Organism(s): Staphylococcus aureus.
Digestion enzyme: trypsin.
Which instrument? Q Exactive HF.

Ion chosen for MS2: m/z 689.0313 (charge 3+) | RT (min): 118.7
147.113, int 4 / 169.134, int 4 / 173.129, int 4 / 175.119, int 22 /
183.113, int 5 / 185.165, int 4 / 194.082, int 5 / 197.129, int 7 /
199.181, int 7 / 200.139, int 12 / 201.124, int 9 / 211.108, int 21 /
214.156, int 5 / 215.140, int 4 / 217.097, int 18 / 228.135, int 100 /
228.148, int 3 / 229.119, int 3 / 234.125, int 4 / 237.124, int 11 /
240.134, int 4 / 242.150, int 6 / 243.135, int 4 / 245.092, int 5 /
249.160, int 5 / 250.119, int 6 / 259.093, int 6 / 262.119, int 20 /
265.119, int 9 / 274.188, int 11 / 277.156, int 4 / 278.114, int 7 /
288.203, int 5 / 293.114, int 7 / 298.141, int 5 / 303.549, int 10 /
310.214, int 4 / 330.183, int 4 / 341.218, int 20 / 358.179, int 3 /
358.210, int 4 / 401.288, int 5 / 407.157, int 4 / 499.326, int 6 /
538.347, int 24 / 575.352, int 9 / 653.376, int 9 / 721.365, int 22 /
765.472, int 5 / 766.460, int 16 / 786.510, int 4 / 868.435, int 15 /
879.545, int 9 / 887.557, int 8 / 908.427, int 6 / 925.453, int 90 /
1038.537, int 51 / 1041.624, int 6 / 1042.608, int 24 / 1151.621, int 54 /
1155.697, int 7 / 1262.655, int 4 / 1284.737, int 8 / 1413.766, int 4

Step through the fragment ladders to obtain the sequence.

The 3+ precursor at m/z 689.0313 corresponds to a neutral mass of 2064.072 Da.

Reading the y ions from the C-terminus, with water plus a proton (19.018) as the start:
y1 175.119: +156.101 = R
y2 288.203: +113.084 = L/I
y3 401.288: +113.085 = L/I
y4 538.347: +137.059 = H
y5 653.376: +115.029 = a mass that would fit D
y6 766.460: +113.084 = L/I
y7 879.545: +113.085 = L/I
y8 1042.608: +163.063 = Y
y9 1155.697: +113.089 = L/I
y10 1284.737: +129.040 = E
y11 1413.766: +129.029 = E
From the last y ion to the intact peptide (MH+): 651.31 = a gap of unknown composition

Putting the steps together: <651.31>EELYLL<115.029>HLLR. This is not a full sequence. I and L are not distinguished.

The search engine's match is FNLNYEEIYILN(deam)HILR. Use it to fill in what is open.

651.31 = FNLNY (calculated 651.302)
115.029 = N(deam) (calculated 115.027)
Its calculated mass is 2064.068 Da, and the precursor gives 2064.072.

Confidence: 0.99
Peaks accounted for:
mz,ion
538.347,y4
1042.608,y8
175.119,y1
262.119,b2
766.460,y6
653.376,y5
879.545,y7
1284.737,y10
1155.697,y9
245.092,b2-NH3
401.288,y3
288.203,y2
407.157,internal NYE
234.125,a2
1413.766,y11
358.179,b3-NH3